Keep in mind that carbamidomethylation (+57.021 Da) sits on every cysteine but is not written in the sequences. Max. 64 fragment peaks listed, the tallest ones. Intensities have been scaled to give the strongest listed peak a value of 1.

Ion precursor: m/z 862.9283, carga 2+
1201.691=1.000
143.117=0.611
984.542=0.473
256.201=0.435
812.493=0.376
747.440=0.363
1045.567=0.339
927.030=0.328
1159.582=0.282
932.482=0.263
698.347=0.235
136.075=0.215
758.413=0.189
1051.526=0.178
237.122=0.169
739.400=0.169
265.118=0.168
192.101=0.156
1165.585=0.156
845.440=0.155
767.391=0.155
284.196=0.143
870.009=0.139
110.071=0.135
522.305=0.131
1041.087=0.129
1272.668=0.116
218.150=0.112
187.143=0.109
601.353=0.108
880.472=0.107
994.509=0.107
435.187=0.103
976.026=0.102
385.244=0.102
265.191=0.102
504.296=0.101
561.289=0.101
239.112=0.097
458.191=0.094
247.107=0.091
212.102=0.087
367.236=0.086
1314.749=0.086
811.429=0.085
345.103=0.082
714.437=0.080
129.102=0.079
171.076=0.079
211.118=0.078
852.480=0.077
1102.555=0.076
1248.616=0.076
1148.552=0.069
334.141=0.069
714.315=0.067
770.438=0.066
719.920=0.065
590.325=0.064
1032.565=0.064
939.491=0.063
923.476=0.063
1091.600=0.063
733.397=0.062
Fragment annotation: 218.150 = y2 +AK; 561.289 = y5 +DVE; 698.347 = y6 +H; 811.429 = y7 +I; 939.491 = y8 +Q; 1102.555 = y9 +Y; 1159.582 = y10 +G; 1272.668 = y11 +L; 265.118 = b2 +YT; 129.102 = y1-18; 247.107 = b2-18; 334.141 = b3-18; 435.187 = b4-18; 237.122 = a2; 110.071 = immonium H; 136.075 = immonium Y
Interpretation: YTSTLGYQIHDVEAK (firm)
PTMs: none; Formula: C77H117N19O26; Monoisotopic mass: 1723.8417 Da; Mass error: +0.2 ppm; Explained intensity: 20%; Bond coverage: 9 of 14; Measured neutral mass: 1723.842 Da

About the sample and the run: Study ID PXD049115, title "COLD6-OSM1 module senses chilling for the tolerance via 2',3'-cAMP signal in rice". Sample origin: Oryza sativa. Proteolysis: trypsin. Setup: Orbitrap Fusion Lumos, HCD.